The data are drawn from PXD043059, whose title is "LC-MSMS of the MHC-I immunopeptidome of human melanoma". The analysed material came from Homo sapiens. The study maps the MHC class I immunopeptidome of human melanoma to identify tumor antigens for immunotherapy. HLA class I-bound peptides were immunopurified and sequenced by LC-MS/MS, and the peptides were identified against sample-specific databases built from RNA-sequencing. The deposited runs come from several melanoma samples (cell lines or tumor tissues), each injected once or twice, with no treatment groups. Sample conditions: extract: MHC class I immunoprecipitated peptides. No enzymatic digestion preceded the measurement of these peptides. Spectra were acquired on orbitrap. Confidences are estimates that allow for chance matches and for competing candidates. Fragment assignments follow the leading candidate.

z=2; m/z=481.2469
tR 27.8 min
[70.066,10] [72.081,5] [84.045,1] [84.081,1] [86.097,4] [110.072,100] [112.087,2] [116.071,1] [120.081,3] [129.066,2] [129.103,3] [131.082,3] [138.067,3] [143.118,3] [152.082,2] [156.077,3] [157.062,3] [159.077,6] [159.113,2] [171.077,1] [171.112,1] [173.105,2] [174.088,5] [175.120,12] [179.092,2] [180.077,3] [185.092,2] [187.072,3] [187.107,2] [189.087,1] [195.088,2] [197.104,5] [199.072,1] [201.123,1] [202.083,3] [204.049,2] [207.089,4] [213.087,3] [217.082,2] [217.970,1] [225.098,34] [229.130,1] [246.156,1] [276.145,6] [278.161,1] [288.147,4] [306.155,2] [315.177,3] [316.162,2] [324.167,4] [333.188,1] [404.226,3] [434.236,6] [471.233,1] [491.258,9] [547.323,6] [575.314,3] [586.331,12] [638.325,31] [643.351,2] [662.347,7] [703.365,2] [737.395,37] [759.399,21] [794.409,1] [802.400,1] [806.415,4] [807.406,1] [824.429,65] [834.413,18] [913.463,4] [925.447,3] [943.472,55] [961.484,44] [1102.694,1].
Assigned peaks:
175.120 → y1 +R
246.156 → y2 +A
333.188 → y3 +S
404.226 → y4 +A
491.258 → y5 +S
638.325 → y6 +F
737.395 → y7 +V
824.429 → y8 +S
225.098 → b2 +HS
324.167 → b3 +V
471.233 → b4 +F
229.130 → y2-NH3
315.177 → y3-H2O
316.162 → y3-NH3
806.415 → y8-H2O
807.406 → y8-NH3
207.089 → b2-H2O
306.155 → b3-H2O
197.104 → a2
961.484 → parent
131.082 → int SA-CO
159.077 → int SA
159.113 → int SV-CO
187.107 → int SV
72.081 → imm(V)
110.072 → imm(H)
112.087 → imm(R-NH3)
120.081 → imm(F)
Best hit: HSVFSASAR (prob. 0.99)
Calculated monoisotopic mass: 960.4777 Da
Precursor mass error: +1.6 ppm
Protein match: E3 ubiquitin-protein ligase RNF19B (RNF19B, Q6ZMZ0)
Location: 36-44
Taxon: Homo sapiens
Residues whose order the peaks leave open: none
Likely interfering peptide: NSPDISATR/2 at m/z 480.74, with b2 202.083, y4 434.236, y5 547.323, y6 662.347, y7 759.399